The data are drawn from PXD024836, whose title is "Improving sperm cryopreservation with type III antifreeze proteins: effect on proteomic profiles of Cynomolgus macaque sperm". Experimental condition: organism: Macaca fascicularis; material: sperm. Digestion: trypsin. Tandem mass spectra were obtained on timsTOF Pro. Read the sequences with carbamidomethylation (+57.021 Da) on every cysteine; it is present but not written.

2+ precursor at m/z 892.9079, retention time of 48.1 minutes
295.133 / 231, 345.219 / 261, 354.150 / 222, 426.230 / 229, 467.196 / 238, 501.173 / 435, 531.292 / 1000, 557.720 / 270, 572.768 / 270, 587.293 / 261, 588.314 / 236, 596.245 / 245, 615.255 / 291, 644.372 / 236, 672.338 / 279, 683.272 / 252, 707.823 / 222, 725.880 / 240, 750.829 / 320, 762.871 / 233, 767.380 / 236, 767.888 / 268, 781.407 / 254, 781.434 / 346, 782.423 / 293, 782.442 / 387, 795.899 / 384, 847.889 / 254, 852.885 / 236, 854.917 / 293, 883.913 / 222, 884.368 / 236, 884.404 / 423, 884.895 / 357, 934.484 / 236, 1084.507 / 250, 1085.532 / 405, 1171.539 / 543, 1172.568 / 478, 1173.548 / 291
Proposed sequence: GPCEGISMGDHLWVAR (30%)
Neutral mass: 1783.801 Da
Peak annotations: b5 at 501.173, precursor-NH3++ at 884.404, y6 at 781.434, y3 at 345.219, b7-H2O at 683.272, b6-H2O at 596.245, precursor-H2O++ at 883.913